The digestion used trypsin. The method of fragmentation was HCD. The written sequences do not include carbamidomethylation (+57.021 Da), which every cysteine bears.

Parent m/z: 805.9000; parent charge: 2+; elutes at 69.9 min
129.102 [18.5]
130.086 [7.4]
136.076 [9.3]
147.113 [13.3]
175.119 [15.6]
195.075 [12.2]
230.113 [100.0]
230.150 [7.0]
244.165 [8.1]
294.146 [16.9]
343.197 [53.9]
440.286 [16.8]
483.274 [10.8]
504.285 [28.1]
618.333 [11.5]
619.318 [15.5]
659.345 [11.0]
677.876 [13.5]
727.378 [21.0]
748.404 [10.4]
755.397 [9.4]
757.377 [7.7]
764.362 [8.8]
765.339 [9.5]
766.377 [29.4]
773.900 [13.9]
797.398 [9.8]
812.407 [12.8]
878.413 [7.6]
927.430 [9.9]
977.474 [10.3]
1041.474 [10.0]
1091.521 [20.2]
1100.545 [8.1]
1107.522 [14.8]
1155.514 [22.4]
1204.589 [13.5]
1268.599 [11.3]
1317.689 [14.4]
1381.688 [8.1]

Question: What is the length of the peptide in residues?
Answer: Peptide length = 14 residues.

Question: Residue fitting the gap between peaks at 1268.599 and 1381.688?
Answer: The separation is 113.089, consistent with leucine or isoleucine (L/I) at residue mass 113.084.

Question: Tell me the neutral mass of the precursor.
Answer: By the relation M = (m/z − 1.00728) × 2, M is 1609.785 Da.

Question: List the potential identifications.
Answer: TQLLNNDGHNPLM[+15.9949]K
Confidence: 99%

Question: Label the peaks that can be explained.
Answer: 147.11 = y1 +K, 294.15 = y2 +M[+15.9949], 504.29 = y4 +PL, 618.33 = y5 +N, 755.40 = y6 +H, 812.41 = y7 +G, 927.43 = y8 +D, 1041.47 = y9 +N, 1155.51 = y10 +N, 1268.60 = y11 +L, 1381.69 = y12 +L, 230.11 = b2 +TQ, 343.20 = b3 +L, 1107.52 = b10, 1204.59 = b11 +P, 129.10 = y1-18, 130.09 = y1-17, 230.15 = y2-64, 440.29 = y4-64, 748.40 = y7-64, 977.47 = y9-64, 1091.52 = y10-64, 1317.69 = y12-64, 773.90 = precursor-64^2, 797.40 = precursor-17^2

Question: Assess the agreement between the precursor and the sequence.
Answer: Since the calculated m/z is 805.9014, the error works out to -1.7 ppm.

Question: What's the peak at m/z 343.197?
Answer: The signal at m/z 343.197 corresponds to b3, namely the first 3 residues (TQL), charge 1+.

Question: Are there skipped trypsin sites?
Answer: Count: 0.

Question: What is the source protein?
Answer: Dedicator of cytokinesis protein 11 (DOCK11, Q5JSL3), residues 1421 to 1434.